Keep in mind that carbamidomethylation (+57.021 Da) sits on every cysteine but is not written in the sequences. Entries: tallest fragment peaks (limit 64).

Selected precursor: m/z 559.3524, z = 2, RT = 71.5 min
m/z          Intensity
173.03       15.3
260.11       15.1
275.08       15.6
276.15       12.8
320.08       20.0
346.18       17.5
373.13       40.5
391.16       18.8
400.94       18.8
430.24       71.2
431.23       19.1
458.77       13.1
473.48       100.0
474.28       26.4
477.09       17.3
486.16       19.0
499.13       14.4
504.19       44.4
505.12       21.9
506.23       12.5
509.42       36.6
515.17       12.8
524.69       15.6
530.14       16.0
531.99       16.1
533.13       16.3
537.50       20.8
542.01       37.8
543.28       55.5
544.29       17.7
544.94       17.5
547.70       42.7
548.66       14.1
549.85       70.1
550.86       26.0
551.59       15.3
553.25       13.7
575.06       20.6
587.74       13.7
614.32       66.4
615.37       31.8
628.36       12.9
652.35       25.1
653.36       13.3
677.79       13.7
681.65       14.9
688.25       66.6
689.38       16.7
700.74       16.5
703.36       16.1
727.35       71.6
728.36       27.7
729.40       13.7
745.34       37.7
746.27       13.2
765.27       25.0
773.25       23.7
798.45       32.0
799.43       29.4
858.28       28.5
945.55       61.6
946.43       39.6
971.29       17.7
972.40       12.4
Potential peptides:
1) TAFALALGIIK [near certain]
Modified residues: none
Elemental formula: C54H92N12O13
Monoisotopic mass: 1116.6907 Da
Precursor mass error: -0.4 ppm
Precursor neutral mass: 1116.690 Da
Order not shown by the fragments: T1-A2, I10-K11
Annotation:
- 473.48: y9^2
- 727.35: y7
- 430.24: y4
- 688.25: b7
- 614.32: y6
- 945.55: y9
- 543.28: y5
- 504.19: b5
- 373.13: y3 or b4-H2O
- 946.43: y9 13C
- 745.34: b8
- 798.45: y8
- 615.37: y6 13C
- 728.36: y7 13C
- 320.08: b3
- 431.23: y4 13C
- 486.16: b5-H2O
- 391.16: b4
- 544.29: y5 13C
- 689.38: b7 13C
- 173.03: b2
- 260.11: y2
- 746.27: b8 13C

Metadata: The proteins had been digested by trypsin. Fragmentation mode: CID. MS2 resolution: low (0.5 m/z tolerance).